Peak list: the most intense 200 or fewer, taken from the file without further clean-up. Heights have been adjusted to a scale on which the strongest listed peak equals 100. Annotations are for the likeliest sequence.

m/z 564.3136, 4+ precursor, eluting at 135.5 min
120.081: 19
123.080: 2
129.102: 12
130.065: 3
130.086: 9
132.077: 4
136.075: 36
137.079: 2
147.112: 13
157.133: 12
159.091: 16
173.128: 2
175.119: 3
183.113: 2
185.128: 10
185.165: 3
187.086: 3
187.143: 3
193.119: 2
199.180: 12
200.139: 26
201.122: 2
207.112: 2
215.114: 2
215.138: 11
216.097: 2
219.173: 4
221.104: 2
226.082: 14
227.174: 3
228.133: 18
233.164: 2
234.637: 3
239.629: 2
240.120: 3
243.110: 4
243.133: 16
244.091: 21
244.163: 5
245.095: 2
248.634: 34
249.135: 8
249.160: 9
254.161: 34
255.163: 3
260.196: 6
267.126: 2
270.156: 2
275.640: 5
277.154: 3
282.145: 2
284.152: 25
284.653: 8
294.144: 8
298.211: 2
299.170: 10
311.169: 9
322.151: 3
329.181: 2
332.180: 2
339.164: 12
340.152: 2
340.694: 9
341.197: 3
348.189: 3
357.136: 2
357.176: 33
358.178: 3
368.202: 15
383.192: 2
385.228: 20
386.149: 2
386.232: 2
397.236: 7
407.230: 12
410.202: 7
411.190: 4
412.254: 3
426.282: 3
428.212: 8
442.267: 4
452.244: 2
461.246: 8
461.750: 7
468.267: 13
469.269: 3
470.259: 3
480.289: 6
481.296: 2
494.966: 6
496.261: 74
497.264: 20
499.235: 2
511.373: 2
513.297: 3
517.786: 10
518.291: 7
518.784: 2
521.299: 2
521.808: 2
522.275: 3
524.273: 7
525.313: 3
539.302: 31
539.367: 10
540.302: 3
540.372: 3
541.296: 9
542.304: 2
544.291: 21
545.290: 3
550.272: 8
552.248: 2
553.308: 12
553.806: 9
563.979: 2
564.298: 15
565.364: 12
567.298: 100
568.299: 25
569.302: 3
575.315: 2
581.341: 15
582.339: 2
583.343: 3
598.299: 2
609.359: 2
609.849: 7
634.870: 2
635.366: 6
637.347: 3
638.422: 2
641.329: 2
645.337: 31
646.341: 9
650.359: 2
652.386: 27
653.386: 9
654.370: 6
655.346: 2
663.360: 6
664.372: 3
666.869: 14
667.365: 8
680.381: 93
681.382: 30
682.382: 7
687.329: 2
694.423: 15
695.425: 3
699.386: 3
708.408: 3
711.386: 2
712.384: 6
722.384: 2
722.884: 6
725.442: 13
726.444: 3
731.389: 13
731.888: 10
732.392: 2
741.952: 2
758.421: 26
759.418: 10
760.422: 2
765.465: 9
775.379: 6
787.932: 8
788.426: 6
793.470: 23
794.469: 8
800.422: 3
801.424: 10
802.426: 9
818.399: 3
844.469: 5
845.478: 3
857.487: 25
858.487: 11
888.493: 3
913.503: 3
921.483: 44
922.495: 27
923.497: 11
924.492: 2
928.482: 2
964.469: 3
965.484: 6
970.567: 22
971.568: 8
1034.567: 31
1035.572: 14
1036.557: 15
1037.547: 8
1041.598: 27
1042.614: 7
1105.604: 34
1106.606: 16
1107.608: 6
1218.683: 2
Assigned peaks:
- 147.112: y1 +K
- 260.196: y2 +L
- 407.230: y3 +M[Oxidation]
- 544.291: y4 +H
- 645.337: y5 +T
- 758.421: y6 +L
- 921.483: y7 +Y
- 461.246: y7^2
- 1034.567: y8 +L
- 517.786: y8^2
- 1105.604: y9 +A
- 553.308: y9^2
- 1218.683: y10 +I
- 609.849: y10^2
- 666.869: y11^2 +N
- 731.389: y12^2 +E
- 787.932: y13^2 +L
- 844.469: y14^2 +L
- 254.161: b2 +RP
- 368.202: b3 +N
- 496.261: b4 +Q
- 248.634: b4^2
- 567.298: b5 +A
- 284.152: b5^2
- 680.381: b6 +L
- 340.694: b6^2
- 793.470: b7 +L
- 397.236: b7^2
- 1036.557: b9 +EN
- 575.315: b10^2 +I
- 129.102: y1-H2O
- 130.086: y1-NH3
- 480.289: y4-CH4SO
- 581.341: y5-CH4SO
- 694.423: y6-CH4SO
- 857.487: y7-CH4SO
- 452.244: y7-H2O^2
- 970.567: y8-CH4SO
- 634.870: y11-CH4SO^2
- 699.386: y12-CH4SO^2
- 722.384: y12-H2O^2
- 722.884: y12-NH3^2
- 239.629: b4-H2O^2
- 240.120: b4-NH3^2
- 550.272: b5-NH3
- 275.640: b5-NH3^2
- 663.360: b6-NH3
- 332.180: b6-NH3^2
- 468.267: a4
- 539.302: a5
- 652.386: a6
- 157.133: int. AL-CO
- 185.128: int. AL
- 187.143: int. LT-CO
- 199.180: int. LL-CO
- 200.139: int. NI-CO
- 215.114: int. NQ-CO
- 215.138: int. LT
- 216.097: int. EN-CO
- 226.082: int. EN-H2O
- 227.174: int. LL
- 228.133: int. NI
- 243.110: int. NQ
- 243.133: int. LE
- 244.091: int. EN
- 249.160: int. LY-CO
- 277.154: int. LY
- 298.211: int. ALL
- 299.170: int. NIA
- 339.164: int. LEN-H2O
- 348.189: int. ALY
- 357.176: int. LEN
- 386.149: int. THM[Oxidation]
- 412.254: int. NIAL
- 428.212: int. ENIA
- 470.259: int. LLEN
- 499.235: int. LTHM[Oxidation]
- 136.075: imm(Y)
- 137.079: imm(Y) 13C
- 245.095: int. EN 13C
- 249.135: b4^2 13C
- 255.163: b2 13C
- 284.653: b5^2 13C
- 341.197: b6^2 13C
- 358.178: int. LEN 13C
- 461.750: y7^2 13C
- 469.269: a4 13C
- 481.296: y4-CH4SO 13C
- 497.264: b4 13C
- 518.291: y8^2 13C
- 540.302: a5 13C
- 545.290: y4 13C
- 553.806: y9^2 13C
- 568.299: b5 13C
- 569.302: b5 13C2
- 582.339: y5-CH4SO 13C
- 646.341: y5 13C
- 653.386: a6 13C
- 667.365: y11^2 13C
- 681.382: b6 13C
- 682.382: b6 13C2
- 695.425: y6-CH4SO 13C
- 731.888: y12^2 13C
- 732.392: y12^2 13C2
- 759.418: y6 13C
- 760.422: y6 13C2
- 794.469: b7 13C
- 858.487: y7-CH4SO 13C
- 971.568: y8-CH4SO 13C
- 1035.572: y8 13C
- 1106.606: y9 13C
- 1107.608: y9 13C2
Candidates, best first:
- RPNQALLENIALYLTHM[Oxidation]LK	0.99
Formula: C101H168N28O28S
Precursor mass error: -2.2 ppm
Matched intensity: 77%
Protein: Cysteine--tRNA ligase, cytoplasmic (CARS1, P49589)

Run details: The sample under study is from Homo sapiens. Recorded for this sample: run type: fraction series; strain: HEK293; material: cells; dose: 1 mg peptide; fraction: 06. The protease here was trypsin. The technique used to fragment the peptides was HCD.